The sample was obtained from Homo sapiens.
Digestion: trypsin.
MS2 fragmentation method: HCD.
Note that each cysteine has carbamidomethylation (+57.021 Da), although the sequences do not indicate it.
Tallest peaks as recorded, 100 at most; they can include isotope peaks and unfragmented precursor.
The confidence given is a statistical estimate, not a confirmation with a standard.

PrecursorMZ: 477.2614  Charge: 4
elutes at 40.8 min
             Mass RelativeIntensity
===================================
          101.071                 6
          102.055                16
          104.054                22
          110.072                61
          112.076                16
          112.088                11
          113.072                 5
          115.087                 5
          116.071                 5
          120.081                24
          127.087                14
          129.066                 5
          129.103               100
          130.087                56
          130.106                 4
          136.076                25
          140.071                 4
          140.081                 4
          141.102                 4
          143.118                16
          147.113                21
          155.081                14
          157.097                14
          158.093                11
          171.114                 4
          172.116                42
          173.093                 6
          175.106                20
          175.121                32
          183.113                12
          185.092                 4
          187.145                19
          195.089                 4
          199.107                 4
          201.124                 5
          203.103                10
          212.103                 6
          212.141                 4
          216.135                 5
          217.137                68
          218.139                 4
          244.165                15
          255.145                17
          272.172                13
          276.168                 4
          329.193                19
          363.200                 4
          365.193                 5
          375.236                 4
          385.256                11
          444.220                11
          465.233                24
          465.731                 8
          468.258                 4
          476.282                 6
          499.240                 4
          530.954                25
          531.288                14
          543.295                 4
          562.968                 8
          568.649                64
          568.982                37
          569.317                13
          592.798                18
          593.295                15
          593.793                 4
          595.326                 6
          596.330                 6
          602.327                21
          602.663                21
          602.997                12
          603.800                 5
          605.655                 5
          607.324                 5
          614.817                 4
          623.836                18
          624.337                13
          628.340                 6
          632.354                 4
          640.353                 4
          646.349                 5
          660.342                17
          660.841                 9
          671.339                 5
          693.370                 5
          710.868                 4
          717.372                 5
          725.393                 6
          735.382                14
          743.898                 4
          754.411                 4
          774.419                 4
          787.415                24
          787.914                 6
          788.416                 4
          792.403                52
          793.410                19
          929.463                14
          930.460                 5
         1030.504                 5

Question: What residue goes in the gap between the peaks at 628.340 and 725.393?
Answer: The interval measures 97.053 and matches proline (P), residue mass 97.053.

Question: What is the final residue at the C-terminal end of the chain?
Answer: Arginine, written R.

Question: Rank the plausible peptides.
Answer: TTLSTRGPPRGGPGGELPR [confident]

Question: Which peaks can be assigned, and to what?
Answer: 175.12 y1 +R; 272.17 y2 +P; 385.26 y3 +L; 628.34 y6 +GGE; 725.39 y7 +P; 363.20 y7 2+; 595.33 y12 2+; 623.84 y13 2+ +G; 468.26 y14 3+ +R; 530.95 y16 3+ +ST; 568.65 y17 3+ +L; 602.33 y18 3+ +T; 203.10 b2 +TT; 158.09 y1-NH3; 255.15 y2-NH3; 693.37 y14-NH3 2+; 743.90 y15-NH3 2+; 787.42 y16-NH3 2+; 185.09 b2-H2O; 175.11 a2; 212.10 GGP internal; 102.06 imm(E); 112.09 imm(R-NH3); 531.29 y16 3+ iso1; 568.98 y17 3+ iso1; 569.32 y17 3+ iso2; 602.66 y18 3+ iso1; 603.00 y18 3+ iso2; 624.34 y13 2+ iso1; 787.91 y16-NH3 2+ iso1; 788.42 y16-NH3 2+ iso2

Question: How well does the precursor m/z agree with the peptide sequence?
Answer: Referenced to the computed m/z of 477.2618, the error is -0.8 ppm.

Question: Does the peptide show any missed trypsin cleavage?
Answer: After R6 and R10; 2 in total.

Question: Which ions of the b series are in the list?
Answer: b2.

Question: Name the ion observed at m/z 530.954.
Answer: m/z 530.954 = y16 3+; the last 16 residues (STRGPPRGGPGGELPR), charge 3+.